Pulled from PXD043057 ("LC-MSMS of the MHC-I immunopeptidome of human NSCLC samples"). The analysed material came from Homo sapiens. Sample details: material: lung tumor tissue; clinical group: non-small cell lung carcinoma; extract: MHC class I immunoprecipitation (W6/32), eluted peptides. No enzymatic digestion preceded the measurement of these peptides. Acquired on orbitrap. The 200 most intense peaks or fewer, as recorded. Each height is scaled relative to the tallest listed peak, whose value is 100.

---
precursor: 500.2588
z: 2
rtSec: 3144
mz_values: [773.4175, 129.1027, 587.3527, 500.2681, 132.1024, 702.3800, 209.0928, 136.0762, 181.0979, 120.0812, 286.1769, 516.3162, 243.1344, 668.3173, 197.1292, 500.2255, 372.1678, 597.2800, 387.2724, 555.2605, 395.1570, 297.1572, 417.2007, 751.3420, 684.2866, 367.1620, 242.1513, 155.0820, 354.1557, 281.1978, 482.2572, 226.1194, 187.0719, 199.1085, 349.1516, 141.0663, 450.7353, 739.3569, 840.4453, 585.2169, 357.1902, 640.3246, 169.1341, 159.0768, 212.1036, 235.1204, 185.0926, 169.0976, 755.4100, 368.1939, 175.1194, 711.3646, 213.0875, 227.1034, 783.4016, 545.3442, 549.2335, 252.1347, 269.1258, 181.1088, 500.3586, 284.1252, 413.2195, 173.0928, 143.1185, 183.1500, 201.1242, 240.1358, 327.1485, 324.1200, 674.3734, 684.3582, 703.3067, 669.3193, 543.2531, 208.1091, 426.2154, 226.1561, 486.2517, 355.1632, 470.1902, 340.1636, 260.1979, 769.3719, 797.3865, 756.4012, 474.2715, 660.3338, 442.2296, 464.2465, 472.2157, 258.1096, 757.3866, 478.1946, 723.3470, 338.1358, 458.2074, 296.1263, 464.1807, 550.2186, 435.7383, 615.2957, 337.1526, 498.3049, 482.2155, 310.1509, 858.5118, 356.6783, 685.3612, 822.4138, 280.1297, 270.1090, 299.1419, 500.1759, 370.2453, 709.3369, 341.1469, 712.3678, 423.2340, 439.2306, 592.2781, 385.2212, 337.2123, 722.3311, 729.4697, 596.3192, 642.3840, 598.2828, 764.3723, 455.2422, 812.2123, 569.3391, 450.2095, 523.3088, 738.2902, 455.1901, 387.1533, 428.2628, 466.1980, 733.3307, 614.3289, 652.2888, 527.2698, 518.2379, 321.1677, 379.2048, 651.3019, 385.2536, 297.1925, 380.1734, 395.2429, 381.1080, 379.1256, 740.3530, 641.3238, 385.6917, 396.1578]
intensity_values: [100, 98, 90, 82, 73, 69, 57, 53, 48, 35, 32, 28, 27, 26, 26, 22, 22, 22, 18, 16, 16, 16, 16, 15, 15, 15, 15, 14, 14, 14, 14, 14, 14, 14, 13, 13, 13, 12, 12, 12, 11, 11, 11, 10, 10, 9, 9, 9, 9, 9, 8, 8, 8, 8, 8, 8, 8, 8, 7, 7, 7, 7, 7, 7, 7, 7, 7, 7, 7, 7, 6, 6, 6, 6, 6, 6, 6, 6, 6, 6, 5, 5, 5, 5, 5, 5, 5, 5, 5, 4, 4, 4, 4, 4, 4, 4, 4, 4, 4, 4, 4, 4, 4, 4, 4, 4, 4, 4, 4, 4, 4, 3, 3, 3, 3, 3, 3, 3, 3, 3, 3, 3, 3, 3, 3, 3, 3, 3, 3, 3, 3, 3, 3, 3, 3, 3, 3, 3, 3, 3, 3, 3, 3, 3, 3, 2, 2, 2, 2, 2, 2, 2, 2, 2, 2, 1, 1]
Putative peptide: EPADAERVL - 99%
Theoretical neutral mass: 998.5033 Da
Mass error: -0.2 ppm
Bond coverage: 7 of 8
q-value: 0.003
Order not shown by the fragments: R7-V8
Interpreted peaks: y1 = 132.1024; y3 = 387.2724; y4 = 516.3162; y5 = 587.3527; y6 = 702.3800; y7 = 773.4175; y8++ = 435.7383; b2 = 227.1034; y3-NH3 = 370.2453; y4-H2O = 498.3049; y5-H2O = 569.3391; y7-H2O = 755.4100; b2-H2O = 209.0928; b3-H2O = 280.1297; b4-H2O = 395.1570; b5-H2O = 466.1980; b7-H2O = 751.3420; a2 = 199.1085; internal ADA = 258.1096; internal PAD = 284.1252; internal PADA = 355.1632; internal AER = 357.1902; internal ERV = 385.2212; internal ADAE = 387.1533; internal DAER = 472.2157; b4-H2O iso1 = 396.1578